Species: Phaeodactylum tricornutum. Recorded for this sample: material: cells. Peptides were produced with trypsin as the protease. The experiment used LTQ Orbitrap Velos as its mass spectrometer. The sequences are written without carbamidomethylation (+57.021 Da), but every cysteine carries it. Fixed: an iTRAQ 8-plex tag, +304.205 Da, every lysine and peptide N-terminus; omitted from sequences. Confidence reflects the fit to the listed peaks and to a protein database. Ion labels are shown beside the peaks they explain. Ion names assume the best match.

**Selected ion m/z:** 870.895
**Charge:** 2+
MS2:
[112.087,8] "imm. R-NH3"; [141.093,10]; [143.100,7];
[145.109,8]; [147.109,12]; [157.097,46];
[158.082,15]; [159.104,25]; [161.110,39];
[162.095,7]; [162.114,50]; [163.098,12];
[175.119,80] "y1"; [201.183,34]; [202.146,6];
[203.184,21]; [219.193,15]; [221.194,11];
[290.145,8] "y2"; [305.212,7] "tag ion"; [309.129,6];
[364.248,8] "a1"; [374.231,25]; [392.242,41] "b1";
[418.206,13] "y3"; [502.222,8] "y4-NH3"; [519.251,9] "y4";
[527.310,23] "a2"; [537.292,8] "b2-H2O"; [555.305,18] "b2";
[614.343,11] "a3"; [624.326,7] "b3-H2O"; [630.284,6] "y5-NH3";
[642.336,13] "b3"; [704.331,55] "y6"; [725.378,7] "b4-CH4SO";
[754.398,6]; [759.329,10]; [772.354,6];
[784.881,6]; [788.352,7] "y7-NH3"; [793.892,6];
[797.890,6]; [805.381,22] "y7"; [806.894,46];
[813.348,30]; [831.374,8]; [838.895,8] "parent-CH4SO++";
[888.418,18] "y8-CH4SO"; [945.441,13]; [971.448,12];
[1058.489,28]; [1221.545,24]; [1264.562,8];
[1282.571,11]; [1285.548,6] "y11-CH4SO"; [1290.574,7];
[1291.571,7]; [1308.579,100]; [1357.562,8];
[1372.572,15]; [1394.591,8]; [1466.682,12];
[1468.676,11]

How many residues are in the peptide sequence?
12 amino acid residues.

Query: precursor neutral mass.
1739.775 Da; that is (m/z − 1.00728) times 2.

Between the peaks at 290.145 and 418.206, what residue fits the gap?
Here the gap is 128.061, a match for glutamine (Q) with its residue mass of 128.059.

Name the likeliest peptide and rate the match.
SYSM[Oxidation]M[Oxidation]TGQTQDR
Estimated confidence: confident, 99%